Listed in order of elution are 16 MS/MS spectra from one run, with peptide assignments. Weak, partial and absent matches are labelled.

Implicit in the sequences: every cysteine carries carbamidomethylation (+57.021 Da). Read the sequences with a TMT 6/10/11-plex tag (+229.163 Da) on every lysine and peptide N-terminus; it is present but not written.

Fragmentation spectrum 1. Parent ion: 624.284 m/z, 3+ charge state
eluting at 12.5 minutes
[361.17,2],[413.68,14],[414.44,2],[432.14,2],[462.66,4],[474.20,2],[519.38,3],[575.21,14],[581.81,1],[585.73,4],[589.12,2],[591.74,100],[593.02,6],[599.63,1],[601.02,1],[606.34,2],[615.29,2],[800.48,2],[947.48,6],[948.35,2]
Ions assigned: 462.66 [y8++], 947.48 [b7], 474.20 [b7++], 615.29 [b10++ +PQG], 413.68 [y8-H3PO4++], 591.74 [precursor-H3PO4+++], 948.35 [b7 13C]
Best candidate: GAYSSHDPQGS(+79.97)RGSR, low; GAYSSHDPQGSRGS(+79.97)R, low
Positional isomers that this scan does not fully resolve.
Protein's organism: Mus musculus; Observed mass: 1869.830 Da

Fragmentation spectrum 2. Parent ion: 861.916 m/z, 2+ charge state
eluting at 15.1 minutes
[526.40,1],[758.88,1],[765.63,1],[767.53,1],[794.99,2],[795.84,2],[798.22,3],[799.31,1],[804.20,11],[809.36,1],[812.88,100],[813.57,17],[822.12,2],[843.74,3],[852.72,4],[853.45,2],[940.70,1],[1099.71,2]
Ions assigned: 852.72 [y7], 526.40 [b3-H3PO4], 843.74 [a5], 812.88 [precursor-H3PO4++]
Best candidate: RAS(+79.97)CSSSTGGSK, moderate; RASCS(+79.97)SSTGGSK, very low
Positional isomers that this scan does not fully resolve.
Protein's organism: Mus musculus; Observed mass: 1721.817 Da

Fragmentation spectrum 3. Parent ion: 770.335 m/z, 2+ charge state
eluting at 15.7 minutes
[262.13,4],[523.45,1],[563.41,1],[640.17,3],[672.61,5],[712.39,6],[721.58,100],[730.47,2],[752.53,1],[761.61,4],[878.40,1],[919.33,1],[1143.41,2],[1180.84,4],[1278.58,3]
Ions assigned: 262.13 [y2 +SR], 878.40 [b6], 1278.58 [b10], 523.45 [b3-H3PO4], 1180.84 [b10-H3PO4], 721.58 [precursor-H3PO4++], 761.61 [precursor-H2O++]
Best candidate: S(+79.97)HSAGEVGEDSR, moderate; SHS(+79.97)AGEVGEDSR, very low
Positional isomers that this scan does not fully resolve.
Protein's organism: Mus musculus; Observed mass: 1538.655 Da

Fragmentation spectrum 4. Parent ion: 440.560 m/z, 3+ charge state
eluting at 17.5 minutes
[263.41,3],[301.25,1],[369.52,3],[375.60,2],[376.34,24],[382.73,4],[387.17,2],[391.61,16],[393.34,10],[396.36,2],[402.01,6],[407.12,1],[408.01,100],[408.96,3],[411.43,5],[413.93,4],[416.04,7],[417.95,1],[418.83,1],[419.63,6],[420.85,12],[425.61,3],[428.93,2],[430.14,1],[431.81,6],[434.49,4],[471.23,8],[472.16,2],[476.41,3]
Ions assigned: 376.34 [y6++], 471.23 [b3-H3PO4], 408.01 [precursor-H3PO4+++], 472.16 [b3-H3PO4 13C]
Best candidate: ATS(+79.97)PERPPR, moderate; AT(+79.97)SPERPPR, very low
Positional isomers that this scan does not fully resolve.
Protein's organism: Mus musculus; Observed mass: 1318.658 Da

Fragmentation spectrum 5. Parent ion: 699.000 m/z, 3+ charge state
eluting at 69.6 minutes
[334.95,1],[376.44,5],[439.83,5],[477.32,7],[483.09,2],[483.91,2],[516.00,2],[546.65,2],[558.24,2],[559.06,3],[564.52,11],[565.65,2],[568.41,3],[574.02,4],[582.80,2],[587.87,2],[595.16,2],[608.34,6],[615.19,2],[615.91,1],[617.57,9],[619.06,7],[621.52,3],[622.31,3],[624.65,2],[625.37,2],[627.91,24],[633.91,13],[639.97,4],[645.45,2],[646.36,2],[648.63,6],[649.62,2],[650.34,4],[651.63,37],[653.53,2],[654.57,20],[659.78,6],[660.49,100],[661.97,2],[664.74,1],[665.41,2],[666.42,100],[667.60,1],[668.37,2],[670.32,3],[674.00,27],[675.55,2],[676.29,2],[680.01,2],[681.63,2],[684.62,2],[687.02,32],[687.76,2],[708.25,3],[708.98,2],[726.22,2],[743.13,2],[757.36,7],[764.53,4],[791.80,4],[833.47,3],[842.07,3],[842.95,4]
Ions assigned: 376.44 [y1 +K], 477.32 [y2 +T], 564.52 [y3 +S], 651.63 [y4 +S], 764.53 [y5 +L], 439.83 [b7-H3PO4++], 617.57 [b10-H3PO4++], 674.00 [b11-H3PO4++], 565.65 [y3 13C]
Best candidate: ISQHGGS(+79.97)STS(+79.97)LSSTK, very low; IS(+79.97)QHGGSSTS(+79.97)LSSTK, very low; ISQHGGS(+79.97)S(+79.97)TSLSSTK, very low; ISQHGGS(+79.97)ST(+79.97)SLSSTK, very low
Positional isomers that this scan does not fully resolve.
Observed mass: 2093.978 Da

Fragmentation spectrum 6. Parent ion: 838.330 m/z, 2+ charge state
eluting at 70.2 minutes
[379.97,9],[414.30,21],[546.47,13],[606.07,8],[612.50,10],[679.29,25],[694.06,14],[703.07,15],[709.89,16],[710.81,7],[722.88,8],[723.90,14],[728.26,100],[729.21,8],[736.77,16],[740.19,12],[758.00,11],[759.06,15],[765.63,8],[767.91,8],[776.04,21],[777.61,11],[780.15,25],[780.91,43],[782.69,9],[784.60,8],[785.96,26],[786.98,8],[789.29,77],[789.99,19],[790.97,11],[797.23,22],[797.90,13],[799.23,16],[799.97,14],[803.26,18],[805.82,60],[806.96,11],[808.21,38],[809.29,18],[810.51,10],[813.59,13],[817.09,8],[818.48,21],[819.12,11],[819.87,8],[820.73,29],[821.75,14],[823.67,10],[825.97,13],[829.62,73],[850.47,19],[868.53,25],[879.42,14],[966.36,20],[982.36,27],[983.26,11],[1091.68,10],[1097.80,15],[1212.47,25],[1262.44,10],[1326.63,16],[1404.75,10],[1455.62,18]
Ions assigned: 808.21 [y7], 879.42 [y8 +A], 966.36 [y9 +S], 1262.44 [y11 +S(+79.97)E], 414.30 [b2 +LA], 797.23 [b5 +S(+79.97)ES], 868.53 [b6 +A], 982.36 [b7 +N], 1212.47 [b9 +DD], 1326.63 [b10 +N], 1455.62 [b11 +E], 612.50 [b4-H3PO4], 850.47 [b6-H2O], 789.29 [precursor-H3PO4++], 829.62 [precursor-H2O++], 809.29 [y7 13C], 983.26 [b7 13C]
Best candidate: LAS(+79.97)ESANDDNEDS, very high
Theoretical neutral mass: 1674.6461 Da; Intensity explained: 36%; Protein's organism: Mus musculus; Observed mass: 1674.645 Da; Stretches of unproven order: L1-A2, S3-E4, D12-S13

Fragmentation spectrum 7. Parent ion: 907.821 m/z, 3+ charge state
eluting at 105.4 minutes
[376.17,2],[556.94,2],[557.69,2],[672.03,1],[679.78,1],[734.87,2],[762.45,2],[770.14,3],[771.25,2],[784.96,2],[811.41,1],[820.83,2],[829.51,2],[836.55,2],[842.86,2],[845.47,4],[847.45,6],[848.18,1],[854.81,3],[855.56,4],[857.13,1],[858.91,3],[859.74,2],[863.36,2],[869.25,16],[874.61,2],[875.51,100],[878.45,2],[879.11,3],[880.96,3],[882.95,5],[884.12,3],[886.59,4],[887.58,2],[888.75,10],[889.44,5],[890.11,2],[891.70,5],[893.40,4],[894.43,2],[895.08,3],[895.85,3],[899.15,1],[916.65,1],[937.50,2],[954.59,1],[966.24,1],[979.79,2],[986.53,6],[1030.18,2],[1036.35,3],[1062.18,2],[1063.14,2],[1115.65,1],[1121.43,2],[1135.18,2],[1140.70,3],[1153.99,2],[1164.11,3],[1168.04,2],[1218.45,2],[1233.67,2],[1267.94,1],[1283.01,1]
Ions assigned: 847.45 [y6], 880.96 [y12++], 986.53 [b14++], 845.47 [b12-H3PO4++], 888.75 [b13-H3PO4++], 875.51 [precursor-H3PO4+++]
Best candidate: TLLSETSS(+79.97)QSSKSPSLSSK, very low; TLLSETSSQSSKS(+79.97)PSLSSK, very low; TLLSETSSQS(+79.97)SKSPSLSSK, very low; TLLSETSSQSS(+79.97)KSPSLSSK, very low
Positional isomers that this scan does not fully resolve.
Observed mass: 2720.441 Da

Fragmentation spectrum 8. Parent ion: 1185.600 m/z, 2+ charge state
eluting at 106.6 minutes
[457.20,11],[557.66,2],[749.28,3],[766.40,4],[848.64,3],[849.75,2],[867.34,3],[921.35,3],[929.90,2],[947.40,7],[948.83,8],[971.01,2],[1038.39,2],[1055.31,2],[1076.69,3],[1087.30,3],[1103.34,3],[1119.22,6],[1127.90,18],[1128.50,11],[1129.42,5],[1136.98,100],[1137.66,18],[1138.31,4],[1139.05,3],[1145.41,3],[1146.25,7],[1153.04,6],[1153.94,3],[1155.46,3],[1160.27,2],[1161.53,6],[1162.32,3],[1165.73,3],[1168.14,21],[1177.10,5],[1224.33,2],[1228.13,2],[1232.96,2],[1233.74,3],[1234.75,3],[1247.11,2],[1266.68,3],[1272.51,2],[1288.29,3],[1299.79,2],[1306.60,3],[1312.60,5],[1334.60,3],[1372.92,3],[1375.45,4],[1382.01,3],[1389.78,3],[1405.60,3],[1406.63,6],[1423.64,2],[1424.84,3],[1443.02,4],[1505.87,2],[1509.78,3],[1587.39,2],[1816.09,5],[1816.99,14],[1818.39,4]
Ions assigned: 1233.74 [y10], 1816.09 [y16], 1137.66 [b9], 1423.64 [b12 +GND], 457.20 [b3-H3PO4], 848.64 [b6-H2O], 1406.63 [b12-NH3], 1136.98 [precursor-H3PO4++], 1234.75 [y10 13C]
Best candidate: TGS(+79.97)PLTVATGNDQAATEAK, moderate; T(+79.97)GSPLTVATGNDQAATEAK, very low
Positional isomers that this scan does not fully resolve.
Protein's organism: Mus musculus; Observed mass: 2369.185 Da

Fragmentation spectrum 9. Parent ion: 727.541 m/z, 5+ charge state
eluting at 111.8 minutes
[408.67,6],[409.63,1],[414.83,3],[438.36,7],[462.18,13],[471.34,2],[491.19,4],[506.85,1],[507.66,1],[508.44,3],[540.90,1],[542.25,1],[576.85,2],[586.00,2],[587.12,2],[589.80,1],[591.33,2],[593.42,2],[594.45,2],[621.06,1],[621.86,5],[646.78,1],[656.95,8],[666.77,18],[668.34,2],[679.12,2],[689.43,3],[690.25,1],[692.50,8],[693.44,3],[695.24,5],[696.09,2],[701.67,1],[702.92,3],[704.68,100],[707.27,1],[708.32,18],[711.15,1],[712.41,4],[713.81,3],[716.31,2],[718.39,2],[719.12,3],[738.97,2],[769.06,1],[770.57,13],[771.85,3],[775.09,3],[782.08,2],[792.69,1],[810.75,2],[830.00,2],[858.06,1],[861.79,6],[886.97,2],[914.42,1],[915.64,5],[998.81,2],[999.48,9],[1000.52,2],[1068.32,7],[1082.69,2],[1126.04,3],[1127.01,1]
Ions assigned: 491.19 [y4], 666.77 [y19+++], 1126.04 [y21++ +SS(+79.97)], 712.41 [b5], 471.34 [b8++ +SAA], 586.00 [b11++ +AAS], 656.95 [b13++ +AA], 770.57 [b16-H3PO4++], 708.32 [precursor-H3PO4^5]
Best candidate: RPAASSAAAASAAASS(+79.97)PAGGGGEAQELLEHCGVCR, moderate; RPAASSAAAASAAAS(+79.97)SPAGGGGEAQELLEHCGVCR, very low
Positional isomers that this scan does not fully resolve.
Protein's organism: Mus musculus; Observed mass: 3632.669 Da

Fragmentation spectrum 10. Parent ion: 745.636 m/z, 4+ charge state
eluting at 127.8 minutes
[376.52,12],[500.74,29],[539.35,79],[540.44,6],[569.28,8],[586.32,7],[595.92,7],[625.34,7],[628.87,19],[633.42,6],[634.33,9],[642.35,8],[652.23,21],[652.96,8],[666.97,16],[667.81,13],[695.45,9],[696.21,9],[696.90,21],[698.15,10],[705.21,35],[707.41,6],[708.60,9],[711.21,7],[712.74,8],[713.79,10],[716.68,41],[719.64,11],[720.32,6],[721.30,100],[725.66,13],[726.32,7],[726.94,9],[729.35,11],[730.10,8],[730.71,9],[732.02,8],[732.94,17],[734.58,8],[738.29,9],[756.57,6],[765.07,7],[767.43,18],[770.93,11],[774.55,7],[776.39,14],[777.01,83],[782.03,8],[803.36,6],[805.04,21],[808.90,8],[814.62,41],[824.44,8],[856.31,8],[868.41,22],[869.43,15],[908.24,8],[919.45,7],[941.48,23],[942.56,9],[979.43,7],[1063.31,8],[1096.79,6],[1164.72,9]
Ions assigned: 539.35 [y2 +YK], 652.23 [y3 +I], 767.43 [y4 +D], 868.41 [y5 +T], 1096.79 [y7 +DL], 941.48 [y13++], 628.87 [b11+++], 1164.72 [b15++], 777.01 [b15+++], 814.62 [b16+++ +I], 500.74 [b5-H3PO4++], 711.21 [b8-H3PO4++], 634.33 [y3-H2O or b12-H3PO4+++], 666.97 [y9++ or b7++], 721.30 [precursor-H3PO4++++], 540.44 [y2 13C], 869.43 [y5 13C]
Best candidate: TKENS(+79.97)PHWEHVDLTDIYK, high
Theoretical neutral mass: 2978.5148 Da; Intensity explained: 51%; Protein's organism: Mus musculus; Observed mass: 2978.515 Da; Stretches of unproven order: T1-S5, P6-V11, D12-L13, Y17-K18

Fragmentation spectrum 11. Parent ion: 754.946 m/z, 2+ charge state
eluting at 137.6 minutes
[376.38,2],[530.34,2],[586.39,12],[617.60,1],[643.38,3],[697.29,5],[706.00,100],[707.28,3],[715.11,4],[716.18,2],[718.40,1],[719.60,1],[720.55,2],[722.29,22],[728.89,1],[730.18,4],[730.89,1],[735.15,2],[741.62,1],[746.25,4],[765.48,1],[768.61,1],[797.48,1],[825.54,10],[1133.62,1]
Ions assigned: 586.39 [y3 +PIK], 530.34 [b4], 643.38 [b5 +L], 1133.62 [b9], 768.61 [y5-H3PO4], 825.54 [b7-H3PO4], 706.00 [precursor-H3PO4++]
Best candidate: SAAALLS(+79.97)PIK, high
Theoretical neutral mass: 1507.8781 Da; Intensity explained: 69%; Protein's organism: Mus musculus; Observed mass: 1507.877 Da; Stretches of unproven order: S1-A4, L6-S7, P8-I9

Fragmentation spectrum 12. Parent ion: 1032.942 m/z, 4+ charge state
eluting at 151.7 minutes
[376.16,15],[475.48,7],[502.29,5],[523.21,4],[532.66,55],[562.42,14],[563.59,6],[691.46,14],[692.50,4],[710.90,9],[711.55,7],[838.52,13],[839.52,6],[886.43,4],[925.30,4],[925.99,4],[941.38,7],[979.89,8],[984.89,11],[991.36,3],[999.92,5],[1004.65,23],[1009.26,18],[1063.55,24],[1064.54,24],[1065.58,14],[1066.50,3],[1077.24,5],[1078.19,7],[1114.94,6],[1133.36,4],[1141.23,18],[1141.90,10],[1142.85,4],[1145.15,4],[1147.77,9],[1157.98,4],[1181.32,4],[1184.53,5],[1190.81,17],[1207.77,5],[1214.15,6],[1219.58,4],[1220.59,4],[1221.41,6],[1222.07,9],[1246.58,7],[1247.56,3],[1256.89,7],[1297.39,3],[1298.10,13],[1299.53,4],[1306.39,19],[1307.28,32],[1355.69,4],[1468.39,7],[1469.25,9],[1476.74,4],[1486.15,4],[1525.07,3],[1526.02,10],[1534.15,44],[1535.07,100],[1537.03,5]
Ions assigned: 376.16 [y1 +K], 475.48 [y2 +V], 562.42 [y3 +S], 691.46 [y4 +E], 838.52 [y5 +F], 1063.55 [y7 +PQ], 532.66 [y7++], 710.90 [y10++ +PEM], 941.38 [b16++], 1141.23 [b20++], 1207.77 [y19-H3PO4++], 1355.69 [b12-H2O], 1306.39 [b23-H3PO4++], 563.59 [y3 13C], 692.50 [y4 13C], 839.52 [y5 13C]
Best candidate: GPSSQEDESGGLEDS(+79.97)PDRGACST(+79.97)PEMPQFESVK, very low; GPSS(+79.97)QEDESGGLEDSPDRGACST(+79.97)PEMPQFESVK, very low; GPS(+79.97)SQEDESGGLEDSPDRGACST(+79.97)PEMPQFESVK, very low; GPSSQEDES(+79.97)GGLEDSPDRGACST(+79.97)PEMPQFESVK, very low
Positional isomers that this scan does not fully resolve.
Observed mass: 4127.739 Da

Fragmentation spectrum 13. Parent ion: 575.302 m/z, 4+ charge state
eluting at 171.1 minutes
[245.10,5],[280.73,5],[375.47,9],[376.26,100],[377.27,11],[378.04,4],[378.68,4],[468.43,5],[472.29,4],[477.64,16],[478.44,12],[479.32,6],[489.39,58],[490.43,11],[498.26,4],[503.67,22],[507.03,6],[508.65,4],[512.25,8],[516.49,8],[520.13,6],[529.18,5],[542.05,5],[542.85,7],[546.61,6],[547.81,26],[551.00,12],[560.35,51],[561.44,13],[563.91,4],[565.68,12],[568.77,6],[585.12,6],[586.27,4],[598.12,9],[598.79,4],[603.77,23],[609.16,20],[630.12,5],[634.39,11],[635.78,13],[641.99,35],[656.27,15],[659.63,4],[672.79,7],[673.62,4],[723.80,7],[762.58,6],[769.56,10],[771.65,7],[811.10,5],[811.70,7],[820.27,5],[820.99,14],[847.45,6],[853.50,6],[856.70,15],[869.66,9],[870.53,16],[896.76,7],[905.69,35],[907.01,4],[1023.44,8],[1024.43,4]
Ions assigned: 376.26 [y1 +K], 489.39 [y2 +L], 560.35 [y3 +A], 659.63 [y4 +V], 516.49 [y7++ +QDE], 853.50 [b5], 634.39 [b9++], 905.69 [b14++], 609.16 [b3-H2O], 1023.44 [b7-H2O], 856.70 [b14-H3PO4++], 551.00 [precursor-H3PO4++++], 377.27 [y1 13C], 490.43 [y2 13C], 561.44 [y3 13C], 1024.43 [b7-H2O 13C]
Best candidate: ETS(+79.97)PETSLIQDEVALK, high; ET(+79.97)SPETSLIQDEVALK, very low
Positional isomers that this scan does not fully resolve.
Theoretical neutral mass: 2297.1809 Da; Intensity explained: 47%; Protein's organism: Mus musculus; Observed mass: 2297.179 Da; Stretches of unproven order: E1-E5, T6-I9, Q10-E12

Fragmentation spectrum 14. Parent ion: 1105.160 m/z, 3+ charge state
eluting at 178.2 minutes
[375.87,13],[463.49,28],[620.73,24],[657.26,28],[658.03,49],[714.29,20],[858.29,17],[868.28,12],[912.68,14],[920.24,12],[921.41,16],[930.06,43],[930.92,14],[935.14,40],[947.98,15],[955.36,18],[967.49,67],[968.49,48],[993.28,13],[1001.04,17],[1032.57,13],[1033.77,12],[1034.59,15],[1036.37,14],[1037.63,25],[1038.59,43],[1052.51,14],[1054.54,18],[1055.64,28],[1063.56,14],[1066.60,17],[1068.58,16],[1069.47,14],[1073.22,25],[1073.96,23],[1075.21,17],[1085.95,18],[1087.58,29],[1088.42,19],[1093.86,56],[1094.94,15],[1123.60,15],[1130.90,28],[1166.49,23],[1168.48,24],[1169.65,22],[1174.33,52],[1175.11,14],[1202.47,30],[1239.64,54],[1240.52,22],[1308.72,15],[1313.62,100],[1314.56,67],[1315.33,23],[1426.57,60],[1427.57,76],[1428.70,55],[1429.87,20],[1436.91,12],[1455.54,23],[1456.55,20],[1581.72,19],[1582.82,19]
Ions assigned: 463.49 [y2 +SK], 1313.62 [y9], 1427.57 [y10 +N], 858.29 [y12++ +TW], 930.06 [y14++ +GS], 1130.90 [y18++], 1174.33 [y19++ +S], 868.28 [b5], 967.49 [b6 +V], 1054.54 [b7 +S], 1168.48 [b8 +N], 1239.64 [b9 +A], 1455.54 [b11 +SE], 1426.57 [b23++], 1052.51 [y7-NH3], 1581.72 [b13-H2O], 935.14 [b15-H2O++], 1073.96 [b18-H3PO4++ or y17++], 968.49 [b6 13C], 1169.65 [b8 13C], 1240.52 [b9 13C], 1314.56 [y9 13C], 1428.70 [y10 13C], 1456.55 [b11 13C], 1582.82 [b13-H2O 13C]
Best candidate: TS(+79.97)QQNVSNASEGSTWNPFDDDNFSK, high; T(+79.97)SQQNVSNASEGSTWNPFDDDNFSK, very low
Positional isomers that this scan does not fully resolve.
Theoretical neutral mass: 3312.4614 Da; Intensity explained: 55%; Protein's organism: Mus musculus; Observed mass: 3312.458 Da; Stretches of unproven order: T1-N5, S10-E11, G12-S13, T14-W15, P17-F23, S24-K25

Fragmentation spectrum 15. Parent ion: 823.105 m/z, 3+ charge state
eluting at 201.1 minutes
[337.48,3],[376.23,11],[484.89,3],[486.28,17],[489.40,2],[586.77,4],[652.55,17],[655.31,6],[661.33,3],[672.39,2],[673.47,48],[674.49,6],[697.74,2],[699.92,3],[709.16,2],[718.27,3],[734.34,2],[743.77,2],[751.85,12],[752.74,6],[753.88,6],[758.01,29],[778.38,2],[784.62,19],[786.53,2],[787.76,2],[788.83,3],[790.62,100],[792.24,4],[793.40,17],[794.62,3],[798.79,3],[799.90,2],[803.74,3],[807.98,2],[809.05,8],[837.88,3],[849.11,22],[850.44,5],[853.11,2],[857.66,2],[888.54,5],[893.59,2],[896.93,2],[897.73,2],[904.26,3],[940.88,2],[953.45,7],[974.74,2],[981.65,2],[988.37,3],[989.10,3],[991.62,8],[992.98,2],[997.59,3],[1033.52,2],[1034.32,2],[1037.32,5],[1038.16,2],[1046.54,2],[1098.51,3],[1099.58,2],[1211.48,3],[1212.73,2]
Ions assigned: 376.23 [y1 +K], 673.47 [y4 +PSL], 786.53 [y5 +L], 953.45 [y6 +S(+79.97)], 837.88 [y13++], 991.62 [y16++ +PPL], 486.28 [b2 +QQ], 793.40 [b5 +PPL], 850.44 [b6 +G], 758.01 [b12++], 484.89 [y7-H3PO4++], 751.85 [y11-H2O++], 788.83 [y13-H3PO4++], 652.55 [b11-H3PO4++], 849.11 [b14-H3PO4++], 940.88 [b16-H3PO4++], 997.59 [b17-H3PO4++], 790.62 [precursor-H3PO4+++], 674.49 [y4 13C]
Best candidate: QQPPLGPSSS(+79.97)LLS(+79.97)LPSLK, low; QQPPLGPSS(+79.97)SLLS(+79.97)LPSLK, low; QQPPLGPS(+79.97)SSLLS(+79.97)LPSLK, very low
Positional isomers that this scan does not fully resolve.
Protein's organism: Mus musculus; Observed mass: 2466.293 Da

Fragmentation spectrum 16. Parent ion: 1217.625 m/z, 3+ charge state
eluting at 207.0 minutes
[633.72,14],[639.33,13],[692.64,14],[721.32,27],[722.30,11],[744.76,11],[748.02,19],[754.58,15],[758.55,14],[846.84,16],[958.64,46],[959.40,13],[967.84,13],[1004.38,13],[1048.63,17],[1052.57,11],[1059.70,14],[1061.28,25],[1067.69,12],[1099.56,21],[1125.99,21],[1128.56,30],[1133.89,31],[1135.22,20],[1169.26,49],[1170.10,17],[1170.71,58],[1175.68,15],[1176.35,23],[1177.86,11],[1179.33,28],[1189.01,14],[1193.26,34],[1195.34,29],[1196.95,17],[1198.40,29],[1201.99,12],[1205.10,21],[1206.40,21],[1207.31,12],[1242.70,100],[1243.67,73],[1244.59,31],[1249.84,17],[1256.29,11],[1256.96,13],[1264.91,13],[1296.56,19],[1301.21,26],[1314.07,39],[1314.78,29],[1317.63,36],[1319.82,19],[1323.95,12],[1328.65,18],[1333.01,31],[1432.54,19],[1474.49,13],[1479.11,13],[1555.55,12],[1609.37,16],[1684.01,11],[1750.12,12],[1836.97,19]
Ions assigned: 1242.70 [y11], 1314.07 [y12 +A], 721.32 [b5], 967.84 [b17++], 1133.89 [b20++ +DAF], 1169.26 [b21++ +A], 1317.63 [b11-H2O], 958.64 [b17-H2O++], 1205.10 [b22++ or b23-H3PO4++], 722.30 [b5 13C], 1243.67 [y11 13C]
Best candidate: GAS(+79.97)PVPESSLTADLLSVDAFAAPSPASTASPAK, low
Observed mass: 3649.853 Da

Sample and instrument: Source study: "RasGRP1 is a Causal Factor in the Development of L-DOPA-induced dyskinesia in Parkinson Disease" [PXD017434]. The sample was prepared from Mus musculus. Sample conditions: material: striatum; treatment: L-DOPA; extract: phosphopeptide enrichment (Fe-NTA). The enzyme used for digestion was trypsin. MS instrument: Orbitrap Fusion | fragmentation: CID. Fragment tolerance: 0.5 m/z.